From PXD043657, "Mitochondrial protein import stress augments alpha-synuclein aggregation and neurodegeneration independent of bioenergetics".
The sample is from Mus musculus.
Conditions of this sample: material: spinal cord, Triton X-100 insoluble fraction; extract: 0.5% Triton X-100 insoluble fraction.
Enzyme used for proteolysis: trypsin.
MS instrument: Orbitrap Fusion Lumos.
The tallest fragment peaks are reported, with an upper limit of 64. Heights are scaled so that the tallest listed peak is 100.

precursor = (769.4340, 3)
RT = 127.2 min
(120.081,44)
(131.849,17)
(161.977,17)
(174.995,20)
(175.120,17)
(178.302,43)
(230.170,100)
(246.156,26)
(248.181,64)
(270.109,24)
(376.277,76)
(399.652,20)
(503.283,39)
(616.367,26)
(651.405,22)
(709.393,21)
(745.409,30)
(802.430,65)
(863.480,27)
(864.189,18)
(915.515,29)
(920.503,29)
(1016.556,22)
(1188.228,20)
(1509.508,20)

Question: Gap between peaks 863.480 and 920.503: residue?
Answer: The peaks are 57.023 apart, matching glycine (G) with residue mass 57.021.

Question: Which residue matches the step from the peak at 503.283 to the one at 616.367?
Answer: The gap comes to 113.084. The residue that fits is leucine or isoleucine (L/I), residue mass 113.084.

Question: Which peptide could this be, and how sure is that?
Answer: (+229.16)-SWIEGLTGLSIGPDFQK(+229.16)
How sure: high, 99%

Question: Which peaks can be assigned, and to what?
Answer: immonium F 120.081, intact tag 230.170, internal-GPD 270.109, y1 376.277, b2 503.283, b3 616.367, y3 651.405, b4 745.409, b5 802.430, y5 863.480, b6 915.515, y6 920.503, b7 1016.556

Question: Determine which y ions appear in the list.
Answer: y1, y3, y5 and y6.